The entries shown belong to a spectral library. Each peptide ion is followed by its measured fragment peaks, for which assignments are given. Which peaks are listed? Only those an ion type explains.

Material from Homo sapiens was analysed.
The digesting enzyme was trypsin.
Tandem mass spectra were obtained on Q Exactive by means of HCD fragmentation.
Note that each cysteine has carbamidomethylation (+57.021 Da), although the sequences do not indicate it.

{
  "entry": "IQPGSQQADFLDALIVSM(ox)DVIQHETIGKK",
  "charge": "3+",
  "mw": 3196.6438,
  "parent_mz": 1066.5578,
  "peak_mz": [101.071,110.071,120.081,129.102,147.112,214.154,225.123,242.113,242.149,332.229,350.100,370.170,445.311,449.169,498.228,546.369,569.266,751.384,800.918,812.460,923.495,940.512,986.176,1053.605,1152.677,1194.620,1230.158,1437.760,1478.763,1501.760,1600.821],
  "RelativeIntensity": [127,425,196,341,245,126,516,214,999,436,125,313,117,166,344,224,265,168,139,355,122,284,752,329,179,159,203,264,235,309,198],
  "ion": ["Imm-Q","Imm-H","Imm-F","y1-H2O+","y1+","a2+","b2-NH3+","int. PGS","b2+","y3+","int. SM(ox)D","int. QPGS","y4+","int. VSM(ox)D","int. PGSQQ","y5+","int. PGSQQA","y13++","y14++","y7+","y8-NH3+","y8+","y27+++","y9+","y10+","y21++","y22++","y13-CH4SO+","y27++","y13+","y14+"]
}
Match probability: 99%